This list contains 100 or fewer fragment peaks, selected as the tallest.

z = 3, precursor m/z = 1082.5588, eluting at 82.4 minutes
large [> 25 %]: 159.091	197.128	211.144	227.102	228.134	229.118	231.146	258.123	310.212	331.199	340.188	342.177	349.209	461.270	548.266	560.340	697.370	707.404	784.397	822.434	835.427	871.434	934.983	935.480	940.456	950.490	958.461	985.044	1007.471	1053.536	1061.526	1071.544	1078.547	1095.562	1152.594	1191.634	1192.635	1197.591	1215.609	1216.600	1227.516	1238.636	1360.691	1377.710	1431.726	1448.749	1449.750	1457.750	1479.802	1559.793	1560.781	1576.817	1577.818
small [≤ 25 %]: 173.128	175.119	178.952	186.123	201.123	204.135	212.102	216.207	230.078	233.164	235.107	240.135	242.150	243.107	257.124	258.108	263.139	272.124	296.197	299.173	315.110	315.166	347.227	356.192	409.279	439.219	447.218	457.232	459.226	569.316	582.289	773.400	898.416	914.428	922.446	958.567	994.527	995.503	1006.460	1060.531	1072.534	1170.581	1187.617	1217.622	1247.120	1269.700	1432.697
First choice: IPVVC(+57.02)QSSSIGSLGANVQAWIQQDFVNSLK
Chance of being right: 98%
Precursor mass error: -0.1 ppm | Explained intensity: 57% | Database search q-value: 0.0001 | Species: Drosophila melanogaster | Observed mass: 3244.655 Da | Order taken from the database: I1-P2, G11-S12, L13-V17, S28-K30
Identified fragments: imm W = 159.091, int SI-CO = 173.128, int PV = 197.128, int SI = 201.123, b2 = 211.144, int VQ = 228.134, int IQ = 242.150, int GAN = 243.107, int QQ = 257.124, int AW = 258.123, int PVV = 296.197, int VQA = 299.173, b3 = 310.212, int NSL = 315.166, int NVQ = 342.177, y3 = 347.227, int LGAN = 356.192, b4 = 409.279, y4 = 461.270, y5 = 560.340, b5 = 569.316, b6 = 697.370, y6 = 707.404, b7 = 784.397, y7 = 822.434, b8 = 871.434, b9-H2O = 940.456, y8 = 950.490, b9 = 958.461, b10-H2O = 1053.536, y9-H2O = 1060.531, y9-NH3 = 1061.526, b10 = 1071.544, y9 = 1078.547, y10 = 1191.634, y10 M+1 = 1192.635, b12-H2O = 1197.591, b12 = 1215.609, y11-NH3 = 1360.691, y11 = 1377.710, y12-NH3 = 1431.726, y12 = 1448.749, y12 M+1 = 1449.750, y13-NH3 = 1559.793, y13 = 1576.817, y13 M+1 = 1577.818

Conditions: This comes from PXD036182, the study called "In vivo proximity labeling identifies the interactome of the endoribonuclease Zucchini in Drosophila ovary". The sample was obtained from Drosophila melanogaster. Sample details: material: ovary; genotype: transgenic Zucchini-TurboID; treatment: bait: Zucchini-TurboID; extract: streptavidin-enriched biotinylated peptides. The digest was prepared with trypsin. Run on Orbitrap Eclipse, fragmented with HCD.